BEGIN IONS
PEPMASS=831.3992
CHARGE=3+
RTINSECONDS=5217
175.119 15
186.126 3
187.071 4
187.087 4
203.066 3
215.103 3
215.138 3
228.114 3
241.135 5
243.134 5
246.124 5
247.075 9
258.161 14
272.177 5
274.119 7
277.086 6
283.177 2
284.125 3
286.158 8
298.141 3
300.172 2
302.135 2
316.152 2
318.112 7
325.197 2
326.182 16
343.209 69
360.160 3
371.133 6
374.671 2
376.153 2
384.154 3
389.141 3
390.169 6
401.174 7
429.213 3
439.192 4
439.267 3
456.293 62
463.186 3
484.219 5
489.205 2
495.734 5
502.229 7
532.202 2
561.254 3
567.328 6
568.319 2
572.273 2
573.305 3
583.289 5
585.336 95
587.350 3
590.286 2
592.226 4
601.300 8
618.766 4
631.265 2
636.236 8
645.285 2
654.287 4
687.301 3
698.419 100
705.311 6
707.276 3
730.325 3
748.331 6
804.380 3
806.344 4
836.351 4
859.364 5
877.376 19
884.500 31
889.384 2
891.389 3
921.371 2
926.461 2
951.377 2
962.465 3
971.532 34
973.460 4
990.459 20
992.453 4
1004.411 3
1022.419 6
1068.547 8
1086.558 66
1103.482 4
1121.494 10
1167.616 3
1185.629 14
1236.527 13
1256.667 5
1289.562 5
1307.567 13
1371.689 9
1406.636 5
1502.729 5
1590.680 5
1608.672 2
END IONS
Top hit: WVDTVM[Oxidation]ELMDAVDSWIELPAR
Probability correct: 99%
Modified residues: oxidation on M6
Elemental formula: C111H170N26O35S2
Theoretical neutral mass: 2491.1763 Da
Precursor mass error: -0.2 ppm
Intensity explained: 85%
Measured neutral mass: 2491.176 Da
Residues the ladder does not order: W1-V2, D3-T4, P19-A20
Fragment matches: 175.12 = y1; 187.07 = DA internal; 203.07 = DS internal; 215.10 = VD internal; 215.14 = EL-CO internal; 243.13 = EL internal; 246.12 = SW-CO internal; 247.08 = MD internal; 258.16 = a2; 272.18 = WI-CO internal; 274.12 = SW internal; 277.09 = M[Oxidation]E internal; 284.13 = VDS-H2O internal; 286.16 = b2; 298.14 = VDT-H2O internal; 300.17 = WI internal; 302.14 = VDS internal; 316.15 = VDT internal; 318.11 = MDA internal; 325.20 = y3-H2O; 326.18 = y3-NH3; 343.21 = y3; 360.16 = LMD internal; 376.15 = VM[Oxidation]E internal; 390.17 = M[Oxidation]EL internal; 429.21 = WIE internal; 439.27 = y4-NH3; 456.29 = y4; 463.19 = DTVM[Oxidation] internal; 484.22 = b4-H2O; 489.21 = ELMD internal; 502.23 = b4; 567.33 = y5-H2O; 573.31 = a5; 583.29 = b5-H2O; 585.34 = y5; 601.30 = b5; 698.42 = y6; 730.33 = b6-H2O; 748.33 = b6; 859.36 = b7-H2O; 877.38 = b7; 884.50 = y7; 926.46 = b8-CH4SO; 962.47 = a8; 971.53 = y8; 990.46 = b8; 1068.55 = y9-H2O; 1086.56 = y9; 1103.48 = b9-H2O; 1121.49 = b9; 1167.62 = y10-H2O; 1185.63 = y10; 1236.53 = b10; 1256.67 = y11; 1289.56 = b11-H2O; 1307.57 = b11; 1371.69 = y12; 1406.64 = b12; 1502.73 = y13; 1590.68 = b14-H2O

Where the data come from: Sample organism: Maribacter sp. MAR_2009_72. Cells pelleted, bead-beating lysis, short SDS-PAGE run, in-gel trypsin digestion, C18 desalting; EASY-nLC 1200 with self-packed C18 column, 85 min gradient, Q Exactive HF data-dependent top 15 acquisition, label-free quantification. Conditions of this sample: strain: MAR_2009_72 (DSM 29384); material: cells; medium: HaHa_100V with 0.3 g/L casamino acids; treatment: galactose; dose: 2 g/L; time: harvest at OD600 0.25. Cleavage enzyme: trypsin. Acquired on Q Exactive HF with HCD.